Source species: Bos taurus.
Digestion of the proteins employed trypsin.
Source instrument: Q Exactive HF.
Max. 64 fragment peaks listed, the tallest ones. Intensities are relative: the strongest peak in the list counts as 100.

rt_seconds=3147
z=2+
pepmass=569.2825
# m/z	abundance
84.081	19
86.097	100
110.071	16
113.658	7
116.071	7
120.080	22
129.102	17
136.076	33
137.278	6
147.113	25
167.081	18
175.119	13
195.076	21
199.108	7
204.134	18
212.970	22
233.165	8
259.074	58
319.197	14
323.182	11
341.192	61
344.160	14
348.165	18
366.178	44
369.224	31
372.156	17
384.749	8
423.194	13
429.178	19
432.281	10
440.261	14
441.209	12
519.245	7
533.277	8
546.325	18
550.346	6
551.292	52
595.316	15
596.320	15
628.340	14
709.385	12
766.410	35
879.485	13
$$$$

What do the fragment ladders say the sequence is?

A neutral mass of 1136.550 Da follows from the precursor at m/z 569.2825 with charge 2+.

Series: y; read from: C-terminus; start: water plus a proton (19.018):
y1 147.113: +128.095 = K
y3 319.197: +172.084 = possibly A + T (order not shown)
y4 432.281: +113.084 = L/I
y5 546.325: +114.044 = N
y6 709.385: +163.060 = Y
y7 766.410: +57.025 = G
y8 879.485: +113.075 = L/I
Delta (MH+ - last y): 258.07 = a mass that would fit E + E

We read the b series from the N-terminus, starting from a proton (1.007):
b2 259.074: +258.067 = a mass that would fit E + E
b3 372.156: +113.082 = L/I
b4 429.178: +57.022 = G

Putting the steps together: [258.067 Da]LGYNL[172.084 Da]K. This is not a full sequence. Mass does not tell L from I, so L stands for either.

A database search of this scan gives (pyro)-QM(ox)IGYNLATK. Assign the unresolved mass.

(pyro)-QM(ox) accounts for the 258.067 gap (calc. 258.067).
AT accounts for the 172.084 gap (calc. 172.085).
Its calculated mass is 1136.554 Da, and the precursor gives 1136.550.

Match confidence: 99%
Identified fragments: 84.081 [imm. K-NH3], 86.097 [imm. L/I], 129.102 [y(1)-H2O], 136.076 [imm. Y], 147.113 [y(1)], 195.076 [b(2)-CH4SO], 259.074 [b(2)], 319.197 [y(3)], 344.160 [a(3)], 372.156 [b(3)], 429.178 [b(4)], 432.281 [y(4)], 546.325 [y(5)], 709.385 [y(6)], 766.410 [y(7)], 879.485 [y(8)]